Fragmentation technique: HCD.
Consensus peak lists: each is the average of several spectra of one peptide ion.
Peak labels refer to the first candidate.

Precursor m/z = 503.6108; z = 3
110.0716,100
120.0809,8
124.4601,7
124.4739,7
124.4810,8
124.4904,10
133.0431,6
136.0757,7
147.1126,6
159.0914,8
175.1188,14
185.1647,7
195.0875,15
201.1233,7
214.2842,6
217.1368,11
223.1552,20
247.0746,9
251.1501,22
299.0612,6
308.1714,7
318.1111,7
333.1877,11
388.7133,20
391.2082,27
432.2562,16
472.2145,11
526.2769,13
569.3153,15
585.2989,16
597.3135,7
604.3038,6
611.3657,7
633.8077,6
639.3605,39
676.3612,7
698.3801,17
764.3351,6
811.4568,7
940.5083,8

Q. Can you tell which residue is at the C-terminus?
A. R (arginine).

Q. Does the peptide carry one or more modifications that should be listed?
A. No modification to report.

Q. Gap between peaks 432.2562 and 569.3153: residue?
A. A residue mass of 137.0589, that of histidine (H), matches the observed gap of 137.0591.

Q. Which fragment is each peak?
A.
imm(H) 110.0716
y1 175.1188
int. VT 201.1233
y3 333.1877
y4 432.2562
b4 472.2145
y5 569.3153
b5 585.2989
b6 698.3801
b8 940.5083

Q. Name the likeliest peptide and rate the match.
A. RDAEILLEHVTGR (99%)

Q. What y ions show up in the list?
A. y1, y3, y4 and y5.

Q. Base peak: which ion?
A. m/z 110.0716 is imm(H): the immonium ion of histidine.

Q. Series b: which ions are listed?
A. b4, b5, b6 and b8.